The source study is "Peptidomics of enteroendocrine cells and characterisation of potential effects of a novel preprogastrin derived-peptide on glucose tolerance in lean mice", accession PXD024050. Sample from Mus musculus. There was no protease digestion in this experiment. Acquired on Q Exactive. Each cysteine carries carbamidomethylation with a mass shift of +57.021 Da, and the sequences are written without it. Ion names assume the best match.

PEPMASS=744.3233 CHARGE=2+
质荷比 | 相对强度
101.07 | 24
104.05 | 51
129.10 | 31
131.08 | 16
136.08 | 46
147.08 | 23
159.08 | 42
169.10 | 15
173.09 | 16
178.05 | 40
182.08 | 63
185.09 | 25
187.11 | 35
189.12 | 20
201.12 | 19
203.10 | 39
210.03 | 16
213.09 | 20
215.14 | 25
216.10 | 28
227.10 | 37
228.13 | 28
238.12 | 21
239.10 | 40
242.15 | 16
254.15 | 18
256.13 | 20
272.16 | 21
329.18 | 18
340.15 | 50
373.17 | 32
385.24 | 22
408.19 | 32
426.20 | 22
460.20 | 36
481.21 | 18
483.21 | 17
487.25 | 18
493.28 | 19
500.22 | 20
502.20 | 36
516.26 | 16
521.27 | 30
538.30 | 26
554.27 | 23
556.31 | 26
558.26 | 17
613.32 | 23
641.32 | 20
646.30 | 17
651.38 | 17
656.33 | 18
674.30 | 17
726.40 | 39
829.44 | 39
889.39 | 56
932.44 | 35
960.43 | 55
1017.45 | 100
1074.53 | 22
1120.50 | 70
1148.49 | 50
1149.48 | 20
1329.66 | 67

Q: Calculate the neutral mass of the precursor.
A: 1486.632 Da [(m/z − 1.00728) × 2].

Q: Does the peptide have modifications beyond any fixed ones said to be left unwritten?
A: No, none to report.

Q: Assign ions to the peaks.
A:
mz,ion
1017.45,b11
1120.50,a12
182.08,y1
889.39,b9
960.43,b10
104.05,Imm-M
340.15,y3
1148.49,b12
136.08,Imm-Y
239.10,y2
932.44,a10
216.10,internal GAS
101.07,Imm-Q
500.22,b11-H2O++
674.30,b7

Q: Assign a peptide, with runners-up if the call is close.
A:
  MGSNRGASQAGMTGY: near certain, 99%

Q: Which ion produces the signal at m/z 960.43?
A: The identity of the m/z 960.43 peak is b10: the first 10 residues (MGSNRGASQA), charge 1+.